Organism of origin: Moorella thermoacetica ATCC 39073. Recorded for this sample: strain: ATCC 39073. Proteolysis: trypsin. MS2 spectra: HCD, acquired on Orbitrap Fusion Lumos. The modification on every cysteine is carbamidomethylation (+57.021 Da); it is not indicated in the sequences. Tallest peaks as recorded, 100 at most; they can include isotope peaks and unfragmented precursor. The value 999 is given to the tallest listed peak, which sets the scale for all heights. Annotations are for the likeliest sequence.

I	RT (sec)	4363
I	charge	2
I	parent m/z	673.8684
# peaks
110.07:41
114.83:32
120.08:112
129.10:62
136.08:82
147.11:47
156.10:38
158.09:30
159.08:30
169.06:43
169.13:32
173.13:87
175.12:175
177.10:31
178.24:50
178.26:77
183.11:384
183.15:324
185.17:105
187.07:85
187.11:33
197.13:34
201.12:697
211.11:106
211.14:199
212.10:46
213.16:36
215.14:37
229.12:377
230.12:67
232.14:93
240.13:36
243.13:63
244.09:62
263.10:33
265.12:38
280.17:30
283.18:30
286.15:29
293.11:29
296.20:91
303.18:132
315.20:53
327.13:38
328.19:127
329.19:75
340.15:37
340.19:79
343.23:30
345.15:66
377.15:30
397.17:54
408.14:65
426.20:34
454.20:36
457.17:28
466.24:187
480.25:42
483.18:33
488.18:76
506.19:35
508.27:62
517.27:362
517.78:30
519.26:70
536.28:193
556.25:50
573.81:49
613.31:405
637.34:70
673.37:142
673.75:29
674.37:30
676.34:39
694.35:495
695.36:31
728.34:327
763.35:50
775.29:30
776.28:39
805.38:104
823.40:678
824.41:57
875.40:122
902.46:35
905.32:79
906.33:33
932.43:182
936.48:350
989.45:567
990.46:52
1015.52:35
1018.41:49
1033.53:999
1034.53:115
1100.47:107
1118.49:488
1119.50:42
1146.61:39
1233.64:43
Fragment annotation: 175.12 y1; 536.28 y4; 637.34 y5; 694.35 y6; 823.40 y7; 936.48 y8; 1033.53 y9; 517.27 y9²⁺; 1146.61 y10; 573.81 y10²⁺; 201.12 b2; 158.09 y1-NH3; 519.26 y4-NH3; 676.34 y6-H2O; 805.38 y7-H2O; 1015.52 y9-H2O; 508.27 y9-H2O²⁺; 183.11 b2-H2O; 296.20 b3-H2O; 173.13 a2; 159.08 internal GT; 169.06 internal EG-H2O; 183.15 internal LP-CO; 187.07 internal EG; 211.14 internal LP; 215.14 internal LE-CO; 243.13 internal LE; 265.12 internal YT; 340.19 internal PLE; 136.08 immonium Y; 517.78 y9²⁺+i; 695.36 y6+i; 1034.53 y9+i
Shortlist:
1) LSLPLEGTPYTR, 99%
PTMs: none; Calculated monoisotopic mass: 1345.7242 Da; Precursor error: -1.4 ppm; Matched intensity: 52%; Backbone bonds with an ion: 8 of 11; Neutral mass: 1345.722 Da; Order taken from the database: L1-S2, P9-T11
Likely co-fragmented peptide: EVEGGFDFYAGR [z=2] - 229.12 b2; 232.14 y2; 303.18 y3; 466.24 y4; 613.31 y5; 728.34 y6; 875.40 y7; 932.43 y8; 989.45 y9; 1118.49 y10